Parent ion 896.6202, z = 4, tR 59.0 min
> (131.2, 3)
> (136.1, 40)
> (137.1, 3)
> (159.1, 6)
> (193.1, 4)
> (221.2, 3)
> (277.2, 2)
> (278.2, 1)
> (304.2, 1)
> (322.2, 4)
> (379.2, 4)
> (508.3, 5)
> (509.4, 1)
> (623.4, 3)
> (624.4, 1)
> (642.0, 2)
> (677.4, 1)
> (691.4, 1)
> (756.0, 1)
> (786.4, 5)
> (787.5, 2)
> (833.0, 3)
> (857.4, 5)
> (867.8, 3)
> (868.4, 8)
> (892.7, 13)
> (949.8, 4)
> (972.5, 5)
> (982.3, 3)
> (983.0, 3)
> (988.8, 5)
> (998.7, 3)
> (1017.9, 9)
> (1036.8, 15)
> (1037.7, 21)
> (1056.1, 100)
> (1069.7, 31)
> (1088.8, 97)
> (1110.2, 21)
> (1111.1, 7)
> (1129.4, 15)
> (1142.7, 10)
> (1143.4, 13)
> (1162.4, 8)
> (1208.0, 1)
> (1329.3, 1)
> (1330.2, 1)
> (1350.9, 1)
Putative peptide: TGYGGGFNERENVEYIEREES(ph)DGEYDEFGR [60%] / TGYGGGFNERENVEY(ph)IEREESDGEYDEFGR [35%]
Protein: Zinc finger Ran-binding domain-containing protein 2 (Zranb2, Q9R020)
Taxon: Mus musculus
Observed mass: 3582.452 Da
Annotation, taking the likeliest candidate: a2 131.2, Imm-Y 136.1, b2 159.1, b3 322.2, y4 508.3, y4 13C 509.4, y5 623.4, y5 13C 624.4, y6 786.4, y6 13C 787.5, y8 972.5, y16^2+ 1037.7, y28-98^3+ 1110.2, y18-18^2+ or y28^3+ 1142.7

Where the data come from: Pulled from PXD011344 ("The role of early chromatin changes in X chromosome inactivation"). Organism of origin: Mus musculus. Recorded for this sample: strain: TX1072 female embryonic stem cell line or derived clone; material: embryonic stem cell nuclear extract; extract: anti-FLAG immunoprecipitation, on-bead digest. Protein digestion was performed with trypsin. MS instrument: Orbitrap Fusion | fragmentation: HCD. Fragment m/z values are accurate only to about 0.5.